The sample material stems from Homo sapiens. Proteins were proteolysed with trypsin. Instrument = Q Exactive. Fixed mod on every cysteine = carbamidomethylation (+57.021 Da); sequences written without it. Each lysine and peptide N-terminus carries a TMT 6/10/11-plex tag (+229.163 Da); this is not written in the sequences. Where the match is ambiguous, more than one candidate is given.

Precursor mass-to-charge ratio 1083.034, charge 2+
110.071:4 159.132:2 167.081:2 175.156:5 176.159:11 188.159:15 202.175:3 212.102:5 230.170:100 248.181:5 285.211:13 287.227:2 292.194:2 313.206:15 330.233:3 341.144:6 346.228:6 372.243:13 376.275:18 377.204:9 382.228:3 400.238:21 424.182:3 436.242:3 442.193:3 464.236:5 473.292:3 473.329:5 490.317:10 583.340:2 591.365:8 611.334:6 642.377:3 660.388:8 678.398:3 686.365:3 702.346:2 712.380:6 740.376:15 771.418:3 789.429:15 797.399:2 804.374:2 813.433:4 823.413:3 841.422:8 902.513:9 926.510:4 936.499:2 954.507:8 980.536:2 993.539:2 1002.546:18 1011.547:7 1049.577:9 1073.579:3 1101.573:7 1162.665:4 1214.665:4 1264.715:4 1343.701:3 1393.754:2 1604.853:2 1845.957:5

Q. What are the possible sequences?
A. M(ox)SPNETLFLES(ph)TNK, almost certain, 98%

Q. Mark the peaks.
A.
230.170: cleaved tag
341.144: PNE internal
376.275: y_1
377.204: b_1
400.238: b_2-CH4SO
436.242: a_2
442.193: PNET internal
464.236: b_2
473.292: y_2-NH3
490.317: y_2
591.365: y_3
611.334: b_4-CH4SO
660.388: y_4-H3PO4
702.346: PNETLF internal
740.376: b_5-CH4SO
789.429: y_5-H3PO4
804.374: b_5
841.422: b_6-CH4SO
902.513: y_6-H3PO4
954.507: b_7-CH4SO
1049.577: y_7-H3PO4
1101.573: b_8-CH4SO
1162.665: y_8-H3PO4
1214.665: b_9-CH4SO
1343.701: b_10-CH4SO

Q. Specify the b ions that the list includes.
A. b1, b2 and b5.

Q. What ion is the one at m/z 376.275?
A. The annotation at m/z 376.275 is y_1, which stands for the last residue (K), charge 1+.

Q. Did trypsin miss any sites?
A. Missed sites: 0.